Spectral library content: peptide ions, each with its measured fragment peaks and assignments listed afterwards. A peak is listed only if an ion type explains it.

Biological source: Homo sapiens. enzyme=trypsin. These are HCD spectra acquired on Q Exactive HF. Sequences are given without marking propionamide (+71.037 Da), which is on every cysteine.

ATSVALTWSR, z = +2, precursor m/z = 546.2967
86.097  28 imm(L/I)
112.087  4 imm(R-NH3)
143.117  4 int. VA-CO
145.097  40 a2
155.081  24 b2-H2O
157.133  6 int. AL-CO
158.092  4 y1-NH3
159.092  7 imm(W)
159.112  43 int. SV-CO
169.097  4 int. SV-H2O
171.076  6 int. TS-H2O
171.112  5 int. VA
173.092  33 b2
175.119  21 y1
185.128  5 int. AL
187.107  20 int. SV
189.086  4 int. TS
240.134  10 int. SVA-H2O
242.113  50 b3-H2O
245.124  6 y2-NH3
258.144  13 int. SVA
260.124  4 b3
262.150  9 y2
286.176  4 int. ALT
323.172  6 y5-NH3(2+)
331.196  5 a4
341.181  16 b4-H2O
359.191  6 b4
412.218  5 b5-H2O
431.201  6 y3-NH3
448.229  22 y3
549.277  51 y4
644.354  3 b7
662.360  51 y5
715.384  5 y6-H2O
733.396  100 y6
832.467  16 y7
919.496  30 y8
Match probability: 0.99

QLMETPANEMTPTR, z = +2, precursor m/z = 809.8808
171.112  3 int. TP-CO
175.118  5 y1
199.107  3 int. TP
214.154  30 a2
224.138  18 b2-H2O
225.123  3 b2-NH3
242.148  17 b2
261.088  6 int. ME
345.192  3 a3
356.163  13 b3-NH3
362.135  4 int. MET
373.221  6 y3
474.265  5 y4
508.745  5 y9(2+)
605.308  12 y5
734.341  4 y6
800.873  21 precursor-H2O(2+)
848.386  6 y7
919.428  6 y8
1016.477  100 y9
1117.518  22 y10
1246.570  32 y11
1377.617  31 y12
Match probability: 0.99

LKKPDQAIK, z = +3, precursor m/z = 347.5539
74.060  6 y1(2+)
84.045  38 imm(Q-NH3)
84.081  76 imm(K-NH3)
86.097  100 imm(L/I)
101.071  6 imm(Q)
101.107  4 imm(K)
129.102  75 y1-H2O
130.086  20 y1-NH3
147.112  22 y1
260.197  4 y2
336.189  4 y6(2+)
400.236  3 y7(2+)
412.179  7 int. PDQA
442.268  4 y4-NH3
671.370  14 y6
Match probability: 0.98

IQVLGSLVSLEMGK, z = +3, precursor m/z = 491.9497
102.055  14 imm(E)
104.053  6 imm(M)
129.102  42 y1-H2O
130.086  20 y1-NH3
147.112  39 y1
173.128  49 int. SL-CO
183.112  5 int. SL-H2O
185.164  14 int. VL-CO
186.123  14 y2-H2O
187.107  11 y2-NH3
201.122  33 int. SL
204.133  49 y2
213.159  16 int. VL
240.134  12 int. LGS-H2O
242.149  33 b2
258.145  9 int. LGS
330.164  32 int. SLE
335.173  58 y3
341.218  28 b3
446.202  21 y4-H2O
464.214  29 y4
577.295  25 y5
580.345  19 b6-H2O
598.352  16 b6
664.329  100 y6
693.426  6 b7-H2O
763.397  26 y7
Match probability: 0.99